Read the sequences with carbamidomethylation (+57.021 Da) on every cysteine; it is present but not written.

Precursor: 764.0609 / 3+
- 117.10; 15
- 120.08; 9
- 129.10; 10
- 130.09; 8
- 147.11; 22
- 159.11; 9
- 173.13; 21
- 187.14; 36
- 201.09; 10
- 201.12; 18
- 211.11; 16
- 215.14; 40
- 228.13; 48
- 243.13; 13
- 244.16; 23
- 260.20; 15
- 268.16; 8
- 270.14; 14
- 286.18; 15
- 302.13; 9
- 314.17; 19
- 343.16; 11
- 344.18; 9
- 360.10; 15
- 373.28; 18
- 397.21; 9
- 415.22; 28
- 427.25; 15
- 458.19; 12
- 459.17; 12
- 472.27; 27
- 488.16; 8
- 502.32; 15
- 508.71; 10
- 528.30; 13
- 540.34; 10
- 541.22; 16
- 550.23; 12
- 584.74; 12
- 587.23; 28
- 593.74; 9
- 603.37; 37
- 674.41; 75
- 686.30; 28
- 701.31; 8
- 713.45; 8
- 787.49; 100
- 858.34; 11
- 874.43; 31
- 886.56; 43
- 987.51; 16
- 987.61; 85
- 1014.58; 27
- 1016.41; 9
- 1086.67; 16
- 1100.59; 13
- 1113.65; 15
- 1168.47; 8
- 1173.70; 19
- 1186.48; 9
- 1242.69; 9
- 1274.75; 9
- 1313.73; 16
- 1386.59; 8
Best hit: VQDDEVGDGTTSVTVLATELLK (99%)
Formula: C97H164N24O39
Precursor error: +0.9 ppm
Explained intensity: 70%
Cleavages seen: 18 of 21
Precursor neutral mass: 2289.161 Da
Fragment annotation: y7 at 787.49; y9 at 987.61; y6 at 674.41; b2 at 228.13; y8 at 886.56; internal-EL-CO at 215.14; y5 at 603.37; y3²⁺ at 187.14; b5 at 587.23; b6 at 686.30; internal-LATE at 415.22; y1 at 147.11; internal-VT-CO at 173.13; y11 at 1173.70; internal-VT at 201.12; y3 at 373.28; y10 at 1086.67; b2-NH3 at 211.11; y4 at 502.32; y2 at 260.20; internal-LAT at 286.18; internal-DDE at 360.10; internal-EL at 243.13; internal-DDEV at 459.17; b4 at 458.19; b3 at 343.16; b8 at 858.34; y1-H2O at 129.10; b12-H2O at 1186.48; b10 at 1016.41; y12 at 1274.75; internal-TEL at 344.18; internal-ATE at 302.13; y1-NH3 at 130.09; internal-QDDE at 488.16; internal-LAT-H2O at 268.16; b14-H2O at 1386.59

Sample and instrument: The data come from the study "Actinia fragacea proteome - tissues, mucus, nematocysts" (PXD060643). Organism(s): Actinia fragacea. Recorded for this sample: material: nematocysts; extract: SDT buffer protein extract, trypsin digest. Peptides were produced with trypsin as the protease. Mass spectrometer: Q Exactive HF.